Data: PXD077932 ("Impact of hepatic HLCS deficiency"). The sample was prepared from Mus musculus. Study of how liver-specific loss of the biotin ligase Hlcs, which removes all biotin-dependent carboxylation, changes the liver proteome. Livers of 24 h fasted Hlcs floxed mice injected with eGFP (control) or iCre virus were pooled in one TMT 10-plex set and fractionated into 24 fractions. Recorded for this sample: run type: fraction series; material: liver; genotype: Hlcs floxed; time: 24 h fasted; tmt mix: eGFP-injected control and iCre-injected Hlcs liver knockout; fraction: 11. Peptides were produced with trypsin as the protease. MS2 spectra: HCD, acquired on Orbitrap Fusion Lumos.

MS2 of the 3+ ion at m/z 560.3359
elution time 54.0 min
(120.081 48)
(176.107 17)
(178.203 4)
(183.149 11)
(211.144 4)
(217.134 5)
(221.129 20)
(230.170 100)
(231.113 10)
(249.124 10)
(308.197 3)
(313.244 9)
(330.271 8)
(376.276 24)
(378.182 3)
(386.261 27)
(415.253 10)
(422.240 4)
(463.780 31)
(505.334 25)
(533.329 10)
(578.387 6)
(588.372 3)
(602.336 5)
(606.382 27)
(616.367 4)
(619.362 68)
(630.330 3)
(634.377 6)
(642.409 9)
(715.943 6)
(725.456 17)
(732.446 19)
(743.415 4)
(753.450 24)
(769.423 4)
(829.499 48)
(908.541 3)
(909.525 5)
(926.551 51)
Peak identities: 120.081 Imm-F, 183.149 PI-CO internal, 211.144 PI internal, 221.129 a2+, 230.170 whole tag, 231.113 b2-H2O+, 249.124 b2+, 308.197 PPI internal, 376.276 y1+, 378.182 b3-H2O+, 415.253 y5++, 422.240 PPIN internal, 463.780 y6++, 505.334 FK(tmt) internal, 588.372 TFK(tmt)-H2O internal, 602.336 y3-NH3+, 606.382 TFK(tmt) internal, 619.362 y3+, 642.409 y7++, 715.943 y8++, 725.456 a4+, 732.446 y4+, 753.450 b4+, 829.499 y5+, 908.541 y6-H2O+, 909.525 y6-NH3+, 926.551 y6+
Putative peptide: FTFK(tmt)PPINEK(tmt)
Confidence in the match: confident
Mods: a TMT 6/10/11-plex tag on K4 and a TMT 6/10/11-plex tag on K10 | Formula: C75[13C]8H129N15[15N]2O19 | Share of listed intensity explained: 85% | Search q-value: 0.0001 | Neutral mass: 1677.986 Da | Order not fixed by the main ion series: F1-T2, N8-E9